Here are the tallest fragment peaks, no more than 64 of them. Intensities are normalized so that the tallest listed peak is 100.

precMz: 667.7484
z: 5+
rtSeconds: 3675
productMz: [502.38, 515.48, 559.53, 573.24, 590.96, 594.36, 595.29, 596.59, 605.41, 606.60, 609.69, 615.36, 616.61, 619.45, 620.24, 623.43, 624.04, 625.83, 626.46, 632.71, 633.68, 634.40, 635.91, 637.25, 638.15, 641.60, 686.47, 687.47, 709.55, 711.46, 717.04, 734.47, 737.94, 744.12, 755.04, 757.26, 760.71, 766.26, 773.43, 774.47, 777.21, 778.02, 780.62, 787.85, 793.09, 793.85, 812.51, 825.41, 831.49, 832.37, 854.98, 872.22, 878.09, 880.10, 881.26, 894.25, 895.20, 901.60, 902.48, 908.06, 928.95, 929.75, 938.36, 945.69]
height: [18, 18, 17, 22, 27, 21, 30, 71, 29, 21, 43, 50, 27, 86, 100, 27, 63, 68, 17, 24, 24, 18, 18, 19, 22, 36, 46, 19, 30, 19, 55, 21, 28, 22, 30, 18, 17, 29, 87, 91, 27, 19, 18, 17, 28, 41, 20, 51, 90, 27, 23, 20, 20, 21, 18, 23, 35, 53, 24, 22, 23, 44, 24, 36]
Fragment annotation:
y4: 502.38
y5 +L: 615.36
y6 +A: 686.47
y7 +S: 773.43
y9 +GA: 901.60
y19++: 895.20
b18++: 938.36
y6 isotope: 687.47
y9 isotope: 902.48
Matches: {"IVVHM[+15.9949]AHALKPGEFGLASIC[+57.0215]N[+0.9840]GGGGASALLIEK": 0.60}

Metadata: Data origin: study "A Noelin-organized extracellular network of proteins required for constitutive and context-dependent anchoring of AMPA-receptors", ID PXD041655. Organisms in this study: Mus musculus and Rattus norvegicus. Sample conditions: method: Orbitrap Elite, nanoLC-MS/MS, CID top-10, positive; genotype: wild type; treatment: affinity purification with anti-GluA1-4 antibody mix. Digestion protease: trypsin. Dissociation method: CID. The fragment scans are low resolution (about ±0.5 m/z).